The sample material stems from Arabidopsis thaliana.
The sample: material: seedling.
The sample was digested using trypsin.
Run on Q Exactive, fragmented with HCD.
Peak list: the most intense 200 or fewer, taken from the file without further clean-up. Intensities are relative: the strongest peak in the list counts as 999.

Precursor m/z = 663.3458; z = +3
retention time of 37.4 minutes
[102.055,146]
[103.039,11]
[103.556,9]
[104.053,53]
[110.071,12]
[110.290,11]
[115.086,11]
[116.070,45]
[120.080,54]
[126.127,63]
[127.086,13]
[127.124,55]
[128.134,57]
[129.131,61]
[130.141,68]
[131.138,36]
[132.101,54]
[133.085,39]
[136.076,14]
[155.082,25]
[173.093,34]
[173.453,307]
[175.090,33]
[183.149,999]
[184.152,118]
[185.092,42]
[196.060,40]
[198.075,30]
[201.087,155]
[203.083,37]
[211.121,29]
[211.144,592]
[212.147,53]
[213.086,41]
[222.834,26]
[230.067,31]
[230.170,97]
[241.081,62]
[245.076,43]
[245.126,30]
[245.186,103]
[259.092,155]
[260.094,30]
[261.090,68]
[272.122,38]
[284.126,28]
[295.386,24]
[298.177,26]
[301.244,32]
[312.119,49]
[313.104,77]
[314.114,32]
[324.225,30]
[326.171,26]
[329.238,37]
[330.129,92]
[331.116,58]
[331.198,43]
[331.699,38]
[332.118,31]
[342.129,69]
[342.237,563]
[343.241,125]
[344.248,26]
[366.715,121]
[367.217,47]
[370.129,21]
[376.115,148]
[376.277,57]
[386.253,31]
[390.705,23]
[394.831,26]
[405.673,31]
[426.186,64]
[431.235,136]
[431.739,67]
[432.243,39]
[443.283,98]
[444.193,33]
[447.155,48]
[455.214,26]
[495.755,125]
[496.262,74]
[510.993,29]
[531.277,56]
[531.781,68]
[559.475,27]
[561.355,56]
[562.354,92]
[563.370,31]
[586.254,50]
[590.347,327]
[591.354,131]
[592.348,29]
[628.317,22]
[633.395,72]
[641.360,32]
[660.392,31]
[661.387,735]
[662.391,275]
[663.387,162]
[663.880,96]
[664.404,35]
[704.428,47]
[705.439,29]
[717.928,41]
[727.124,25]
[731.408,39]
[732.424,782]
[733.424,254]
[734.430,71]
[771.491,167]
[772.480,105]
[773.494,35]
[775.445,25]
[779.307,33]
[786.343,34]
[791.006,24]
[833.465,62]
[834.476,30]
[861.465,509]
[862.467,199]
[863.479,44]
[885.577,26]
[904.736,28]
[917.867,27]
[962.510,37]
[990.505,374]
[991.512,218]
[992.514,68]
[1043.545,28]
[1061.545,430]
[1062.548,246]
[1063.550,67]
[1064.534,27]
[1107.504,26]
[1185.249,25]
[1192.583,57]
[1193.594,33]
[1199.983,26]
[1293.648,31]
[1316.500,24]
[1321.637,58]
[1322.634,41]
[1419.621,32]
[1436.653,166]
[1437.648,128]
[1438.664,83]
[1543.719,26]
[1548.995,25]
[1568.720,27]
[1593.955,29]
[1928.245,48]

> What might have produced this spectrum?
  (+229.16)-VGGFAAEEAMEDPIPIL, 0.99

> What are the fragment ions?
132.101 y1; 245.186 y2; 342.237 y3; 329.238 b1; 443.283 b3; 590.347 b4; 661.387 b5; 732.424 b6; 861.465 b7; 990.505 b8; 1061.545 b9; 1192.583 b10; 1321.637 b11; 1436.653 b12; 324.225 y3-H2O; 301.244 a1; 562.354 a4; 633.395 a5; 704.428 a6; 833.465 a7; 962.510 a8; 173.093 internal-AE-CO; 175.090 internal-AM-CO; 183.149 internal-PI-CO; 185.092 internal-DP-CO; 201.087 internal-AE; 203.083 internal-AM; 211.144 internal-PI; 213.086 internal-DP; 241.081 internal-EE-H2O; 245.076 internal-ED; 259.092 internal-EE; 261.090 internal-ME; 272.122 internal-AAE; 312.119 internal-AEE-H2O; 326.171 internal-DPI; 330.129 internal-AEE; 342.129 internal-EDP; 376.115 internal-MED; 447.155 internal-AMED; 455.214 internal-EDPI; 102.055 immonium E; 104.053 immonium M; 120.080 immonium F; 230.170 cleaved tag; 126.127 tag reporter; 127.124 tag reporter; 128.134 tag reporter; 129.131 tag reporter; 130.141 tag reporter; 131.138 tag reporter; 184.152 internal-PI-CO iso1; 212.147 internal-PI iso1; 260.094 internal-EE iso1; 343.241 y3 iso1; 344.248 y3 iso2; 591.354 b4 iso1; 662.391 b5 iso1; 733.424 b6 iso1; 734.430 b6 iso2; 834.476 a7 iso1; 862.467 b7 iso1; 991.512 b8 iso1; 992.514 b8 iso2; 1062.548 b9 iso1; 1063.550 b9 iso2; 1193.594 b10 iso1; 1322.634 b11 iso1; 1437.648 b12 iso1

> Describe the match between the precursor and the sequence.
Calculated m/z: 663.3464; error: -1.0 ppm.

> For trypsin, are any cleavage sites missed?
None.

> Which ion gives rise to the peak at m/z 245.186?
m/z 245.186 = y2; the last 2 residues (IL), charge 1+.

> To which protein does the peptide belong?
Chaperone protein ClpC2, chloroplastic (CLPC2, Q9SXJ7), residues 936 to 952 (not unique: other genes encoding it, 3).